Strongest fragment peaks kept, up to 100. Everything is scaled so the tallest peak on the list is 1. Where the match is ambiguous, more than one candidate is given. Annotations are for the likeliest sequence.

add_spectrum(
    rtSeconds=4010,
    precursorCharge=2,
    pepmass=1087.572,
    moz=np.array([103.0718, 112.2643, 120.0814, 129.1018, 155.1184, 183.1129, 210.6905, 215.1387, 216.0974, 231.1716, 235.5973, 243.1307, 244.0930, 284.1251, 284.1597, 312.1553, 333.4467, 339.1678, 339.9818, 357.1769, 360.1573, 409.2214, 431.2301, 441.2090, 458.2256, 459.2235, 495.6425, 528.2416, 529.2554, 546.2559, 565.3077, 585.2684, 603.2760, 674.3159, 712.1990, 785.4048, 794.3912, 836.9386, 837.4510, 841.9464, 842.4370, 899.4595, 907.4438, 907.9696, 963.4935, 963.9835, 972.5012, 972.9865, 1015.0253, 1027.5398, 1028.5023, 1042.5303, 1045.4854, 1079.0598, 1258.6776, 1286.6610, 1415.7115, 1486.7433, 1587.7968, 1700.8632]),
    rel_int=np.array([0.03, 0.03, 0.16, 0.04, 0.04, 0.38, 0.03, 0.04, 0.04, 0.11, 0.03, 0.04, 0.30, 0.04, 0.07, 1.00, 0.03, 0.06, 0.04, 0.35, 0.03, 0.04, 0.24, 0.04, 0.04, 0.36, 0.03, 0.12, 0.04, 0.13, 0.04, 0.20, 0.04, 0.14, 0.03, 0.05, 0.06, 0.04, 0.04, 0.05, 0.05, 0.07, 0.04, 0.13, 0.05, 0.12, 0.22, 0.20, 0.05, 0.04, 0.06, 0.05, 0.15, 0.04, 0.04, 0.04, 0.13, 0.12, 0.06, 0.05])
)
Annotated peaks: 231.17 y2 +LV, 1258.68 y11, 183.11 b2 +(+26)-VG, 312.16 b3 +E, 459.22 b4 +F, 546.26 b5 +S, 603.28 b6 +G, 674.32 b7 +A, 1045.49 b10 +NKE, 1286.66 b12 +KL, 1415.71 b13 +E, 1486.74 b14 +A, 1587.80 b15 +T, 794.39 b15 2+, 1700.86 b16 +I, 907.97 b17 2+ +N, 972.50 b18 2+ +E, 441.21 b4-H2O, 528.24 b5-H2O, 585.27 b6-H2O, 785.40 b15-H2O 2+, 841.95 b16-H2O 2+, 842.44 b16-NH3 2+, 899.46 b17-NH3 2+, 963.49 b18-H2O 2+, 963.98 b18-NH3 2+, 155.12 a2, 284.16 a3, 431.23 a4, 1079.06 p-NH3 2+, 215.14 int. TI, 216.10 int. SGA, 244.09 int. NE, 339.17 int. INE-H2O, 357.18 int. INE, 458.23 int. TINE, 120.08 immonium F
Leading candidate: (+26)-VGEFSGANKEKLEATINELV (0.90)
Modified residues: an acetaldehyde adduct on the N-terminus; Intensity explained: 84%; Bond coverage: 15 of 19; Protein match: Thioredoxin (TXN, P10599); Location: 86-105; Precursor neutral mass: 2173.129 Da

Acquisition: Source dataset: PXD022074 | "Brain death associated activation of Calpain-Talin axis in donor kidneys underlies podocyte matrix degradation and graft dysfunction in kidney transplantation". Organism(s): Homo sapiens. Sample conditions: run type: fraction series; material: kidney cortex biopsy, pooled; fraction: gel slice 23. Digestion enzyme: trypsin. MS used: Q Exactive HF.